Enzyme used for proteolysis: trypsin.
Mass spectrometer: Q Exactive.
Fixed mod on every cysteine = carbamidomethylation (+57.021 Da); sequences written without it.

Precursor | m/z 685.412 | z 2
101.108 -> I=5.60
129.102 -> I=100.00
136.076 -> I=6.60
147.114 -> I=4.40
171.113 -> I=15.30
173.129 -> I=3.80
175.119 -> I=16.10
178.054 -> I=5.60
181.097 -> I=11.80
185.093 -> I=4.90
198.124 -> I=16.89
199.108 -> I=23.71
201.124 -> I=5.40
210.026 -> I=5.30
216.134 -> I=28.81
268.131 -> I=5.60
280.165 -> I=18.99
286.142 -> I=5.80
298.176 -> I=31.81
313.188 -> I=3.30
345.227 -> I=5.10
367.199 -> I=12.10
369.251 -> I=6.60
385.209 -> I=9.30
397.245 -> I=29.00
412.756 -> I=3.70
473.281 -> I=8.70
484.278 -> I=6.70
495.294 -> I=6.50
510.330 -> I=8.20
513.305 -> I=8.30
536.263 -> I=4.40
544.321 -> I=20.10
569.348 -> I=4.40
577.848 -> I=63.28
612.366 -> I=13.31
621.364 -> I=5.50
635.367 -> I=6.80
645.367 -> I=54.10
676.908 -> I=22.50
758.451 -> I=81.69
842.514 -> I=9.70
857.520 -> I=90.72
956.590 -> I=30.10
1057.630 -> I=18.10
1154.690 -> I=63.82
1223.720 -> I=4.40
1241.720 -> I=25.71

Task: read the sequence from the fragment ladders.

A precursor at m/z 685.412 with charge 2+ means a neutral mass of 1368.809 Da.

The y series is read from the C-terminus and starts from water plus a proton (19.018):
y1 175.119: +156.101 = R
y3 345.227: +170.108 = a gap, perhaps A + V, or G + L/I
y4 473.281: +128.054 = Q
y5 544.321: +71.040 = A
y6 645.367: +101.046 = T
y7 758.451: +113.084 = L/I
y8 857.520: +99.069 = V
y9 956.590: +99.070 = V
y10 1057.630: +101.040 = T
y11 1154.690: +97.060 = P
y12 1241.720: +87.030 = S
Subtracting the last y ion from MH+: 128.10 = K

From the N-terminus, the b series, with one proton (1.007) as its origin:
b2 216.134: +215.127 = a gap, perhaps K + S
b3 313.188: +97.054 = P
b5 513.305: +200.117 = a gap, perhaps L/I + S, or T + V
b6 612.366: +99.061 = V

Reading, N- to C-terminus: KSPTVVLTAQ<gap 170.108>R (unresolved stretches are given as masses). L stands for leucine or isoleucine, which have the same mass.

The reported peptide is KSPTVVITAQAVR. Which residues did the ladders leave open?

Gap 170.108 -> AV (170.106)
The whole peptide comes to 1368.809 Da, against 1368.809 measured.

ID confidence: high
Matched peaks: {"y8": 857.520, "y7": 758.451, "y11": 1154.690, "y11++": 577.848, "y6": 645.367, "b6-NH3++": 298.176, "y9": 956.590, "PTVV internal": 397.245, "b2": 216.134, "y12": 1241.720, "b2-NH3": 199.108, "y5": 544.321, "y10": 1057.630, "b2-H2O": 198.124, "y1": 175.119, "AV internal": 171.113, "b6": 612.366, "SPTV internal": 385.209, "y4": 473.281, "b5": 513.305, "PTVVI internal": 510.330, "b5-H2O": 495.294, "SPT internal": 286.142, "a1": 101.108, "SPT-H2O internal": 268.131, "y12++": 621.364, "TV internal": 201.124, "y3": 345.227, "SP internal": 185.093, "y12-H2O": 1223.720, "TV-CO internal": 173.129, "b3": 313.188}